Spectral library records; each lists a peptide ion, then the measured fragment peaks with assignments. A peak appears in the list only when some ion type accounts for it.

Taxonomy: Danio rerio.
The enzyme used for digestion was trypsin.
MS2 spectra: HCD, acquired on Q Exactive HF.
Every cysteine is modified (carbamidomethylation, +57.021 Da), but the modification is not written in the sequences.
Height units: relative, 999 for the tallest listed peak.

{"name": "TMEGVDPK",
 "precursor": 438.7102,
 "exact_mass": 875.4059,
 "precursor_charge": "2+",
 "masses": [244.166, 205.100, 644.322, 226.155, 147.113, 233.094, 515.275, 401.163],
 "heights": [999, 542, 376, 219, 201, 186, 142, 116],
 "assignment": ["y(2)", "a(2)", "y(6)", "y(2)-H2O", "y(1)", "b(2)", "y(5)", "int. EGVD"]}
Conf.: 95%

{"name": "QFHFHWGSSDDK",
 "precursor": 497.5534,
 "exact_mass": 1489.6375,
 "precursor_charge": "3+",
 "masses": [262.140, 608.255, 159.091, 491.878, 147.113, 794.329, 285.135, 396.169, 680.292, 389.156, 606.751, 664.260, 491.552, 606.255, 551.230, 377.167, 543.233, 349.165],
 "heights": [999, 949, 914, 738, 507, 444, 439, 388, 330, 316, 306, 257, 227, 227, 224, 202, 190, 171],
 "assignment": ["y(2)", "y(6)", "imm W", "p-NH3+++", "y(1)", "y(7)", "int. FH", "b(3)-NH3", "b(5)-NH3", "y(7)-NH3++", "b(10)-NH3++", "b(11)-NH3++", "p-H2O+++", "b(10)-H2O++", "y(5)", "y(3)", "b(4)-NH3", "b(5)++"]}
Conf.: 99%